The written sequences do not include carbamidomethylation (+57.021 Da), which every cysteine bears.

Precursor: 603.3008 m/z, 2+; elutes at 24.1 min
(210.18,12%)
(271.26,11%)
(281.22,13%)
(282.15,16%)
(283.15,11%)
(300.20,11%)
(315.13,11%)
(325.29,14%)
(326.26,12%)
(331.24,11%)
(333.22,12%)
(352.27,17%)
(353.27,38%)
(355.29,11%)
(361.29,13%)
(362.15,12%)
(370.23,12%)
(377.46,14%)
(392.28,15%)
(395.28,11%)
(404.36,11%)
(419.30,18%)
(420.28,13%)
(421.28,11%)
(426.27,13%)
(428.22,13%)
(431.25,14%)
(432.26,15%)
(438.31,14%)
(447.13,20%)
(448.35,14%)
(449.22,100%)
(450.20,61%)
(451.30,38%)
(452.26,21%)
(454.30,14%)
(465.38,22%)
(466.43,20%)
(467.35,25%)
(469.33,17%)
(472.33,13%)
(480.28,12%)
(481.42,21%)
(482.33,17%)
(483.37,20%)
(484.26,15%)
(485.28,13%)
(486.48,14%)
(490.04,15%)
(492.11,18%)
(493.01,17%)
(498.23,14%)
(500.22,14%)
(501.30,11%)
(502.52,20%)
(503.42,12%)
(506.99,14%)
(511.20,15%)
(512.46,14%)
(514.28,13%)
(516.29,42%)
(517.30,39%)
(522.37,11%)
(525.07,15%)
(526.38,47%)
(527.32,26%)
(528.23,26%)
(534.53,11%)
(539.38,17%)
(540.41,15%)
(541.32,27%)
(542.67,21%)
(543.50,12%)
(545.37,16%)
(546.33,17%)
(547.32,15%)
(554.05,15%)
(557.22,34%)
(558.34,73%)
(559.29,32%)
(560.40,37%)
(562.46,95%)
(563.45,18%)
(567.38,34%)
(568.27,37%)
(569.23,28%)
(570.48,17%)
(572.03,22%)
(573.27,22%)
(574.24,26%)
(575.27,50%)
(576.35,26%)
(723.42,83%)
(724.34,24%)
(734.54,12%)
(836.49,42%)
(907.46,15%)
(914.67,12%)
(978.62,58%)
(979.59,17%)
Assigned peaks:
y3+: 333.22
y4+: 480.28
y6+: 723.42
y7+: 836.49
y8+: 907.46
y9+: 978.62
b4+: 370.23
b5+: 483.37
b2-H2O+: 210.18
b3-H2O+: 281.22
b3-NH3+: 282.15
b4-H2O+: 352.27
b5-H2O+: 465.38
a3+: 271.26
y6+ M+1: 724.34
y9+ M+1: 979.59
Call: QVAAINEM(ox)SAR
Estimated confidence: confident, 99%
Modifications: oxidation on M8 | Molecular formula: C48H84N16O18S | Calculated monoisotopic mass: 1204.5870 Da | Precursor error: +0.0 ppm | Matched intensity: 17% | Bonds covered: 6 of 10 | From protein: Putative 2-aminoethylphosphonate:pyruvateaminotransferase-likeprotein,putative (TCDM_03984, V5DIW5) | Residues: 96-106 | Protein's organism: Trypanosoma cruzi | Observed mass: 1204.587 Da

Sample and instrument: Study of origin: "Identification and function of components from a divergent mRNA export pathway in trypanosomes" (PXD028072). Sample species: Trypanosoma cruzi Dm28c. Protease: trypsin. Acquisition was done on LTQ Orbitrap XL ETD. Fragment tolerance: 0.5 m/z.